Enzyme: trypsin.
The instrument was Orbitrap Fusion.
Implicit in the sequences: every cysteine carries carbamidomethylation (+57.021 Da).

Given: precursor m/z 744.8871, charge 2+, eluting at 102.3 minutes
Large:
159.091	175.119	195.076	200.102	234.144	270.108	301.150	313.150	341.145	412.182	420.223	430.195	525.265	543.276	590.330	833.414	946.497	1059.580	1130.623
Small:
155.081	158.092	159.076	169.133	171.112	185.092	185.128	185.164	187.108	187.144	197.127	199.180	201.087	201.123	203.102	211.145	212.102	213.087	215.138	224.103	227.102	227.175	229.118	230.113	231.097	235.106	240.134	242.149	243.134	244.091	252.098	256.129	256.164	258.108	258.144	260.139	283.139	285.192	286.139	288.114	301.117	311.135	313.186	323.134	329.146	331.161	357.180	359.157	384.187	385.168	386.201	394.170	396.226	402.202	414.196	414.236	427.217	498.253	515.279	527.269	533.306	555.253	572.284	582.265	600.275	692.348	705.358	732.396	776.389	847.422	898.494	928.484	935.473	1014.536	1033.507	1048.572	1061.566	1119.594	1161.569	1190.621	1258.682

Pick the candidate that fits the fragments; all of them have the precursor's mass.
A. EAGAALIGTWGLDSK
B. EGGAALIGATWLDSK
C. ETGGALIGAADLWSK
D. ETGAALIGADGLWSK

Answer: D

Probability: 0.99
Assigned peaks: 159.076: int TG; 159.091: W immonium; 171.112: int IG; 185.128: int AL; 199.180: int LI-CO; 200.102: int GAA; 203.102: a2; 212.102: int TGA-H2O; 213.087: b2-H2O; 227.175: int LI; 230.113: int TGA; 231.097: b2; 234.144: y2; 242.149: int IGA; 244.091: int GAD; 256.164: int AAL; 270.108: b3-H2O; 286.139: int DGL; 288.114: b3; 301.150: int TGAA; 313.186: int GAAL; 331.161: a4; 341.145: b4-H2O; 359.157: b4; 412.182: b5-H2O; 420.223: y3; 430.195: b5; 515.279: a6; 525.265: b6-H2O; 533.306: y4; 543.276: b6; 590.330: y5; 705.358: y6; 776.389: y7; 833.414: y8; 928.484: y9-H2O; 946.497: y9; 1059.580: y10; 1130.623: y11; 1258.682: y13